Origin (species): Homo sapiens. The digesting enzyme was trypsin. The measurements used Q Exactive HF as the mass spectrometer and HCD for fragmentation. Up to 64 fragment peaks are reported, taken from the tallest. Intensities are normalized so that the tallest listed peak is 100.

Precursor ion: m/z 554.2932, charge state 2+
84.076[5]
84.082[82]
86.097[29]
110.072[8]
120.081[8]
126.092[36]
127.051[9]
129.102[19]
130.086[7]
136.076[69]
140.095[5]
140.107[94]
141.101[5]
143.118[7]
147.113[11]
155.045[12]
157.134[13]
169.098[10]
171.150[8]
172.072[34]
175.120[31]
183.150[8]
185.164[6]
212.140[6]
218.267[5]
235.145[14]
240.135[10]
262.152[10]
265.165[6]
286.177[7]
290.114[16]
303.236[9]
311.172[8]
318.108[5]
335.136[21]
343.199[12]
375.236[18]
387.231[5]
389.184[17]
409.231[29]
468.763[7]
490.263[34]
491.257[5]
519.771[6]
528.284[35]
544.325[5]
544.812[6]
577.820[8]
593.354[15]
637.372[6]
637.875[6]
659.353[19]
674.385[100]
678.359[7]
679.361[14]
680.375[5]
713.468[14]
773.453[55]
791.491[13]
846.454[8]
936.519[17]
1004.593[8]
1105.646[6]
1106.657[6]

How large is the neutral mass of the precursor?
Computed: 1106.572 Da. Method: (m/z − 1.00728) × 2.

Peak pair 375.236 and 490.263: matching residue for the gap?
The gap is 115.027, which matches aspartate (D), residue mass 115.027.

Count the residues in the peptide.
Residues: 9.

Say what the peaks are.
175.12 is y1 +R; 262.15 is y2 +S; 375.24 is y3 +L; 490.26 is y4 +D; 674.39 is y5 +K[Propionyl]; 773.45 is y6 +V; 387.23 is y6++; 936.52 is y7 +Y; 468.76 is y7++; 172.07 is b2 +GN; 335.14 is b3 +Y; 155.05 is b2-NH3; 318.11 is b3-NH3; 86.10 is L/I immonium; 136.08 is Y immonium

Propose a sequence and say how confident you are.
GNYVK[Propionyl]DLSR
Reliability: good, 90%

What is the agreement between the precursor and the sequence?
Referenced to the computed m/z of 554.2933, the error is -0.2 ppm.

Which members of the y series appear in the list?
y1, y2, y3, y4, y5, y6 and y7.